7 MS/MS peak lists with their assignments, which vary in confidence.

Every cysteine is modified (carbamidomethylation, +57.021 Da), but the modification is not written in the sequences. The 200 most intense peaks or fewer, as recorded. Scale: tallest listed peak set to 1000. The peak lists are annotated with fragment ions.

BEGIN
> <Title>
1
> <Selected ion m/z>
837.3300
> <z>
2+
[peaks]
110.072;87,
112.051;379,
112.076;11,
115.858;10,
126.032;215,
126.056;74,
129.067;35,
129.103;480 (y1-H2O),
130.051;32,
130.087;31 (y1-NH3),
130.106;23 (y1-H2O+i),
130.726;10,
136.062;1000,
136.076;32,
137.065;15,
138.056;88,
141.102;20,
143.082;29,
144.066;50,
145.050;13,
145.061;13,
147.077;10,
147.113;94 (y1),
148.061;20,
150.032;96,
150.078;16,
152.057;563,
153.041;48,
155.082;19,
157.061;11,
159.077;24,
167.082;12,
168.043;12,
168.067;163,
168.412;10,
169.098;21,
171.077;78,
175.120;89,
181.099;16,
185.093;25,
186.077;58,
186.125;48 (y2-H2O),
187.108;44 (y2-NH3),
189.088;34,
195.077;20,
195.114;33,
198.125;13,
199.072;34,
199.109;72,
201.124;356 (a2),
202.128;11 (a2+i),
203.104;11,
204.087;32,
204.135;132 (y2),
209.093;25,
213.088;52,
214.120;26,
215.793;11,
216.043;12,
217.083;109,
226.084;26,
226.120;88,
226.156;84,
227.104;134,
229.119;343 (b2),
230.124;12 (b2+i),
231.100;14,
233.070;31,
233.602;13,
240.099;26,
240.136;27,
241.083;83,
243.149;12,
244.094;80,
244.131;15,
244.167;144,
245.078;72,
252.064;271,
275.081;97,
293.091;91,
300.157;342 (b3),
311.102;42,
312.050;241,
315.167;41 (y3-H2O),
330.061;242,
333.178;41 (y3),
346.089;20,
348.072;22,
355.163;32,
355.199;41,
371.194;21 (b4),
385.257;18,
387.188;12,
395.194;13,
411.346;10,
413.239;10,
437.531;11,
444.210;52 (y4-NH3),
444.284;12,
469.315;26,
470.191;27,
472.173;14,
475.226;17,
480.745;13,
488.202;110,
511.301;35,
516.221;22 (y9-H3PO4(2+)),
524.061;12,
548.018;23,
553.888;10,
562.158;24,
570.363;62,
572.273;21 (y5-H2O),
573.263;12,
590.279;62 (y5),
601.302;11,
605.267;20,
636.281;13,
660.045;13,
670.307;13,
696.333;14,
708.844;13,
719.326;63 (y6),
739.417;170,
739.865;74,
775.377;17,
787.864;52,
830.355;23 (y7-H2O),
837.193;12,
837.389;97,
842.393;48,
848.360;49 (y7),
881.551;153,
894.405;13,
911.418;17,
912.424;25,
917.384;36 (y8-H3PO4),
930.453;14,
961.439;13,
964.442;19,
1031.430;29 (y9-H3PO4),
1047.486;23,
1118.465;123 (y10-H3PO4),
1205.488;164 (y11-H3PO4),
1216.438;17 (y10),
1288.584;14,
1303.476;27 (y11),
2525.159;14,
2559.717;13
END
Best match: DLAASSNS[Phospho]EEEQEGK 0.85; DLAASS[Phospho]NSEEEQEGK 0.10
Matched intensity: 27% | Backbone bonds with an ion: 10 of 14 | Taxon: Exaiptasia diaphana | Termini: one end was not made by the enzyme

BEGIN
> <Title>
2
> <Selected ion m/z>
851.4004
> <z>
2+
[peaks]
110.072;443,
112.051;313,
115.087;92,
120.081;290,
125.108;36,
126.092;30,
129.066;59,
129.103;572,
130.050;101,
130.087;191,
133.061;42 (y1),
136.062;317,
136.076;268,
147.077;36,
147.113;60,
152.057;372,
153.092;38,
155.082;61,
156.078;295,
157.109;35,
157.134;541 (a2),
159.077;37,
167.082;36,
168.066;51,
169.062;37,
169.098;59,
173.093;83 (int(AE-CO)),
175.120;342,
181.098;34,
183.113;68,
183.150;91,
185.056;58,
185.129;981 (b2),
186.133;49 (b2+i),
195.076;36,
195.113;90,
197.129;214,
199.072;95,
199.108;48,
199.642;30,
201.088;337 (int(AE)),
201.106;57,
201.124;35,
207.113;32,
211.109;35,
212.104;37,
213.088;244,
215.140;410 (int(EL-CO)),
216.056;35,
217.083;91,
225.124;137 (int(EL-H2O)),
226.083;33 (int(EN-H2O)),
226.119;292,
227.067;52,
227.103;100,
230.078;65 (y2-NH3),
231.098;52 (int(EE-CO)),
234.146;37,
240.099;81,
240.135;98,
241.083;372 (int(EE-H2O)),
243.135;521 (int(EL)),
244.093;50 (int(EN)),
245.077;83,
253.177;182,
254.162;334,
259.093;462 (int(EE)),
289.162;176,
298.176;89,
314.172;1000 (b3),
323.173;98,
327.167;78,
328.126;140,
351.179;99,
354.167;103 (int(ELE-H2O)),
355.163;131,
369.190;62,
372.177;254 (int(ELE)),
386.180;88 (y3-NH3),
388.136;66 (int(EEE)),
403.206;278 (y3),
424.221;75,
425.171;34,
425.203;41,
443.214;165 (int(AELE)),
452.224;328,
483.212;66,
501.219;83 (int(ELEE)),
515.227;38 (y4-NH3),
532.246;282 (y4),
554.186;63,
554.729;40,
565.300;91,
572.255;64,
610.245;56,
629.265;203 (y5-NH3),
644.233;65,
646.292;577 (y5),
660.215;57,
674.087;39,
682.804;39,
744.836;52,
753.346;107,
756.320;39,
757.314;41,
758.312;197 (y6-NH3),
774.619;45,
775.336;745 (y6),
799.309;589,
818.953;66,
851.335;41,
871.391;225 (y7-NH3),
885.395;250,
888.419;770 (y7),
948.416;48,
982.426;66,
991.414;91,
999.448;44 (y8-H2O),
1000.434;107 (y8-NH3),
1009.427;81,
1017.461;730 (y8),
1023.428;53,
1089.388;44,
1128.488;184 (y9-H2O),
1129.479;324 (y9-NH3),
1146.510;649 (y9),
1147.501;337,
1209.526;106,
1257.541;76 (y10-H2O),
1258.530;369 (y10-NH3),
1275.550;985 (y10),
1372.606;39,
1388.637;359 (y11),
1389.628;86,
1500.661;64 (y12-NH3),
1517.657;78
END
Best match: IAELEEELENERNN 0.99
Matched intensity: 54% | Backbone bonds with an ion: 11 of 13 | Termini: one end was not made by the enzyme

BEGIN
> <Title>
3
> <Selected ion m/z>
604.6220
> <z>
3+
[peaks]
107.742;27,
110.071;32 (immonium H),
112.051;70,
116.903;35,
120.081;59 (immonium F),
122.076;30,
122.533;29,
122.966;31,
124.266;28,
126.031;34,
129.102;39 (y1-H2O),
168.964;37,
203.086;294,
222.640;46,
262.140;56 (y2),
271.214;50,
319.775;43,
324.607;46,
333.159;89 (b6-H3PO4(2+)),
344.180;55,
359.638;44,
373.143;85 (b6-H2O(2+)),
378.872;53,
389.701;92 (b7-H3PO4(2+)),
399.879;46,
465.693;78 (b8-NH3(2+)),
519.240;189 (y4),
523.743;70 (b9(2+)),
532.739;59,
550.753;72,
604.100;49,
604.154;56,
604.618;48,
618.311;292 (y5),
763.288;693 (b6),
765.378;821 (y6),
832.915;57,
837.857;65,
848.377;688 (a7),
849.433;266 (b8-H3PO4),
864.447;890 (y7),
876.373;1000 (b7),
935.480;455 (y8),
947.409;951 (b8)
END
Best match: TRHS[Phospho]SNLAVFVQEDK picked at isotope +1 0.50; TRHSS[Phospho]NLAVFVQEDK picked at isotope +1 0.30; T[Phospho]RHSSNLAVFVQEDK picked at isotope +1 0.15

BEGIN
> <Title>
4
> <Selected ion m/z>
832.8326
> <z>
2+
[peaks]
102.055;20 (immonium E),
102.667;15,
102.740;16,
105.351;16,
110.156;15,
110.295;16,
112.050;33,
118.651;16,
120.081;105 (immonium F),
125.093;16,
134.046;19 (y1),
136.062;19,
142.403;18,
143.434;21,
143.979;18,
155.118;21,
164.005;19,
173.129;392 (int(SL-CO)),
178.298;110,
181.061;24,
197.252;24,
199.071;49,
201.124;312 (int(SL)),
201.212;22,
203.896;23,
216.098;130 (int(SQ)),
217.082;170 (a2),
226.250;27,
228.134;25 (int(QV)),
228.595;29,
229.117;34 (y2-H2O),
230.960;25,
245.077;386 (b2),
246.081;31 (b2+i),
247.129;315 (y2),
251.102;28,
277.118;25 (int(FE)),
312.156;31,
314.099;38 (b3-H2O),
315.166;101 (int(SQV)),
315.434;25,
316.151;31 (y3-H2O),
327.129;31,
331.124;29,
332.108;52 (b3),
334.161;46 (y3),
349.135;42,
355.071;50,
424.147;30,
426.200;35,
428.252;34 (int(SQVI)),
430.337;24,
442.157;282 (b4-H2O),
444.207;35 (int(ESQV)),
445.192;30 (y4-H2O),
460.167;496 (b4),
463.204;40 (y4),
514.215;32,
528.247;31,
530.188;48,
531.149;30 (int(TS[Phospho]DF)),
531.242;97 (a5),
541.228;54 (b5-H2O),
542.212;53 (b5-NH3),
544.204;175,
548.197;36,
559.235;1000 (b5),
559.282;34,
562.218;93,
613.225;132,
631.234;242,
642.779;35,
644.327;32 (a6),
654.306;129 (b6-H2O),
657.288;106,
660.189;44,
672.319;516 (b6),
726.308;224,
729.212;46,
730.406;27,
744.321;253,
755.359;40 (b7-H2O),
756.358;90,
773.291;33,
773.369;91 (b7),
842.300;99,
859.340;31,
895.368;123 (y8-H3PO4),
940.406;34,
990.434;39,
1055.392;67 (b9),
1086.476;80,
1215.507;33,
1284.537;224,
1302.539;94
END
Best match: DESQVITS[Phospho]DFESLD 0.98
Matched intensity: 62% | Backbone bonds with an ion: 11 of 13 | Taxon: Exaiptasia diaphana | Termini: one end was not made by the enzyme

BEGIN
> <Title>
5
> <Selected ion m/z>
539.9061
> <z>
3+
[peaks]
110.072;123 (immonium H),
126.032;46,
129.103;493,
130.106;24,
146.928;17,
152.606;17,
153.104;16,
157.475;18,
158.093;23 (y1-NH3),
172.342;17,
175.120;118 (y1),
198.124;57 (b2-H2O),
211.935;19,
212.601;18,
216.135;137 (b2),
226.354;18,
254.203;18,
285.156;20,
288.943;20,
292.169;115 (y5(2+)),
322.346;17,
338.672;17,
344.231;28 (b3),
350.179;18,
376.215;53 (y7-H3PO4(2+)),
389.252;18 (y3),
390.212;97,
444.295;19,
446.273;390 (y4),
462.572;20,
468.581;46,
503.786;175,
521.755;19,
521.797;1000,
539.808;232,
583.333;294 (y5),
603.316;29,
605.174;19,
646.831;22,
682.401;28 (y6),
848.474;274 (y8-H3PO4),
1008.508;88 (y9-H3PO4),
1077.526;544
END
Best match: KSKS[Phospho]CPS[Phospho]VHGTLR picked at isotope +1 0.95
Matched intensity: 37% | Backbone bonds with an ion: 7 of 12 | Taxon: Exaiptasia diaphana

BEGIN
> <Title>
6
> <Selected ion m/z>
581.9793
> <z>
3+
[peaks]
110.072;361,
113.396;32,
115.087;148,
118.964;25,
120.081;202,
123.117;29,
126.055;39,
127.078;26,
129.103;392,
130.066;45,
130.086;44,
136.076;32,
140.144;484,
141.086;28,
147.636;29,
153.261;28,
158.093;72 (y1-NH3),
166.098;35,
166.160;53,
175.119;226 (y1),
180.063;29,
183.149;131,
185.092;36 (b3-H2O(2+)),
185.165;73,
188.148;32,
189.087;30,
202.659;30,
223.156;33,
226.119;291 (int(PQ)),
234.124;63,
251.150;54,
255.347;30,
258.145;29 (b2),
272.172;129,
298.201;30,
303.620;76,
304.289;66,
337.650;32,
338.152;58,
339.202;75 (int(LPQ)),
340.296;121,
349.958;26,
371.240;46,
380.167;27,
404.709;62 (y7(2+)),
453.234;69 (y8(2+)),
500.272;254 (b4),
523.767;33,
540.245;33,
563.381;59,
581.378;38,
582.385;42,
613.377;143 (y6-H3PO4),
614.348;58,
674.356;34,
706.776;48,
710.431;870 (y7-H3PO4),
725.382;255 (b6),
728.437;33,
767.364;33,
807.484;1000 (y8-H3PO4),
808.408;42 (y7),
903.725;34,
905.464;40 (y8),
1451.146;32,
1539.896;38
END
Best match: KEELPQLPPGAS[Phospho]LKR picked at isotope +1 0.99
Matched intensity: 49% | Backbone bonds with an ion: 6 of 14 | Taxon: Exaiptasia diaphana

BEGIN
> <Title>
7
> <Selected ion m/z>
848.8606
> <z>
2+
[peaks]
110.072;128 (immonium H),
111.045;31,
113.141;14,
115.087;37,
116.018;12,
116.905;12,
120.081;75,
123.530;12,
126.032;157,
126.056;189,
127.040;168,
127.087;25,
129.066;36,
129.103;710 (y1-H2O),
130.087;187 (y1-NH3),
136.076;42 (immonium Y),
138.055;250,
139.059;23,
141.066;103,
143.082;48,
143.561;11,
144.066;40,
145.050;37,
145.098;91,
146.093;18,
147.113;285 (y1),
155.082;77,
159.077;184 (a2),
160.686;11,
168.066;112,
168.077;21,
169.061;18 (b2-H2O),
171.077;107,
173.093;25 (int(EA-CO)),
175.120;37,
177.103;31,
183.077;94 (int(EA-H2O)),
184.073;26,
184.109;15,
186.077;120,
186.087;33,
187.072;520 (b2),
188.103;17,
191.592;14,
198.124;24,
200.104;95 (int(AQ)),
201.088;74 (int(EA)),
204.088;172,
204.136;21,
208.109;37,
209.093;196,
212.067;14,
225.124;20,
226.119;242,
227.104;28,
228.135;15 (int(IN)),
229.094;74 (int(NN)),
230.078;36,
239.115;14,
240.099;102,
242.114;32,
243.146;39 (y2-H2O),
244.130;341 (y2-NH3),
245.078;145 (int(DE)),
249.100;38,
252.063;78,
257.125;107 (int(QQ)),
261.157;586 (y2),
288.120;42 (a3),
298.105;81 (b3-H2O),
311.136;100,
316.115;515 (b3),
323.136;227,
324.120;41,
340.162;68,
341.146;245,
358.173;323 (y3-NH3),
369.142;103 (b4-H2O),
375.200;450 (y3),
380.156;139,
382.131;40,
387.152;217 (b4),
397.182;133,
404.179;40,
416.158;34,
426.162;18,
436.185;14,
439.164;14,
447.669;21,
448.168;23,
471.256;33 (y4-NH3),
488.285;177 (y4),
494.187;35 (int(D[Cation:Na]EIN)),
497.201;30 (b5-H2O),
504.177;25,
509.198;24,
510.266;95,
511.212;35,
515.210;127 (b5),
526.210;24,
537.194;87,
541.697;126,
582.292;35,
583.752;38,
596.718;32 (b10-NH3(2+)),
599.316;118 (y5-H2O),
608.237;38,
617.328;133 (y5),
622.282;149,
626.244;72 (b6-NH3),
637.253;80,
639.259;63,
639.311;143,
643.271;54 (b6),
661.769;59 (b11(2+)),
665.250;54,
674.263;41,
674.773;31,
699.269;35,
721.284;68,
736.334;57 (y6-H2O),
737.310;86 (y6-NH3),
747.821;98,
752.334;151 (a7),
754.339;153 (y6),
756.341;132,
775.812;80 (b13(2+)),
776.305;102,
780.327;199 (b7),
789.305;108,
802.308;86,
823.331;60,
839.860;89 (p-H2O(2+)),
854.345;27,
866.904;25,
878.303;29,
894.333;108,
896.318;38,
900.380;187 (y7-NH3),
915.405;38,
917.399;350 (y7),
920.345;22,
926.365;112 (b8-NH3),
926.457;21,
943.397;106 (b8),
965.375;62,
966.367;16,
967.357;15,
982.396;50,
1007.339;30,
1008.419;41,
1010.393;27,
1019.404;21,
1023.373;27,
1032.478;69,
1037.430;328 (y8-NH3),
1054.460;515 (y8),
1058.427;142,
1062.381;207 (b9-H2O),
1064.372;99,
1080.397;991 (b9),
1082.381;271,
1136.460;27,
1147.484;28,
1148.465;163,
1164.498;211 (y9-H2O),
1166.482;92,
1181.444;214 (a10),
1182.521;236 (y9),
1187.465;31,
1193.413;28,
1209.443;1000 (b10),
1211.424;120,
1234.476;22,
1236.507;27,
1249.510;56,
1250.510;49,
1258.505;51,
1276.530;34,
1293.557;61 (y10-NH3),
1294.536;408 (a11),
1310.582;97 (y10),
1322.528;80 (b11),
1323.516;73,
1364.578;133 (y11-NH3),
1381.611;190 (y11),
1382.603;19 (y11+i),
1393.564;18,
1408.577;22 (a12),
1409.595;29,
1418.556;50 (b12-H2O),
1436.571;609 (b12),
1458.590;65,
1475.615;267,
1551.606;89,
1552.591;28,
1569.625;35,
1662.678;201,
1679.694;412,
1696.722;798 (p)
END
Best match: ADEAQQHYDEINNK with a sodium ion in place of a proton (+21.982 Da) (unlocalised) 0.90
Taxon: Exaiptasia diaphana

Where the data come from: The sample comes from Exaiptasia diaphana. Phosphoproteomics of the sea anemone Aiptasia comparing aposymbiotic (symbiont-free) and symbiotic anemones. Digested with trypsin. Where isotope peaks gave a fragment's charge, it was converted to its singly charged m/z.